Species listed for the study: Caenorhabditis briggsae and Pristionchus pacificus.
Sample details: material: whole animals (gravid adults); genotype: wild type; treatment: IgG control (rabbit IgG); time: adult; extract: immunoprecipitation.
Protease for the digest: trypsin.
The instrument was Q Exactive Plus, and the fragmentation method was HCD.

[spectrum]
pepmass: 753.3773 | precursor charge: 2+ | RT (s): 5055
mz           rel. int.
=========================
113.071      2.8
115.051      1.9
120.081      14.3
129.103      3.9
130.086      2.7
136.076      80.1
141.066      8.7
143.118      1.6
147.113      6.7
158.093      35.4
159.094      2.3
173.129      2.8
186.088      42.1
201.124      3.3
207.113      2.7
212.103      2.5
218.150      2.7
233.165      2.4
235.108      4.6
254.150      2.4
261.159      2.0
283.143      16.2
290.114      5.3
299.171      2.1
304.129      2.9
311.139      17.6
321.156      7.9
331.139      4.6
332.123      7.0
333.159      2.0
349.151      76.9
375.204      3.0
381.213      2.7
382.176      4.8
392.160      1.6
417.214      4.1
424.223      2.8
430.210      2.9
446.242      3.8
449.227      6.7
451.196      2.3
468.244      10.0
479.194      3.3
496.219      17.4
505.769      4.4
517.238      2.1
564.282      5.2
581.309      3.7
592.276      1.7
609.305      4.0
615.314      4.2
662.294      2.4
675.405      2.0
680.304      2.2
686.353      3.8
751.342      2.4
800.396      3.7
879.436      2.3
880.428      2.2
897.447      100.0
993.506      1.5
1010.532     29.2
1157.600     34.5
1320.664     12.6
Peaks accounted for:
* 147.11 = y1 +K
* 218.15 = y2 +A
* 381.21 = y3 +Y
* 468.24 = y4 +S
* 615.31 = y5 +F
* 686.35 = y6 +A
* 800.40 = y7 +N
* 897.45 = y8 +P
* 449.23 = y8^2
* 1010.53 = y9 +L
* 505.77 = y9^2
* 1157.60 = y10 +F
* 1320.66 = y11 +Y
* 186.09 = b2 +NA
* 349.15 = b3 +Y
* 496.22 = b4 +F
* 609.31 = b5 +L
* 129.10 = y1-H2O
* 130.09 = y1-NH3
* 201.12 = y2-NH3
* 879.44 = y8-H2O
* 880.43 = y8-NH3
* 993.51 = y9-NH3
* 331.14 = b3-H2O
* 332.12 = b3-NH3
* 479.19 = b4-NH3
* 592.28 = b5-NH3
* 158.09 = a2
* 321.16 = a3
* 581.31 = a5
* 207.11 = internal AY-CO
* 212.10 = internal PN
* 233.17 = internal FL-CO
* 235.11 = internal AY
* 261.16 = internal FL
* 283.14 = internal YF-CO
* 311.14 = internal YF
* 382.18 = internal AYF
* 424.22 = internal YFL
* 430.21 = internal PNAF
* 517.24 = internal PNAFS
* 680.30 = internal PNAFSY
* 120.08 = Imm-F
* 136.08 = Imm-Y
* 159.09 = a2 M+1
Candidate: NAYFLPNAFSYAK (99%)
Elemental formula: C73H100N16O19
Monoisotopic mass: 1504.7351 Da
Intensity explained: 91%
Neutral mass: 1504.740 Da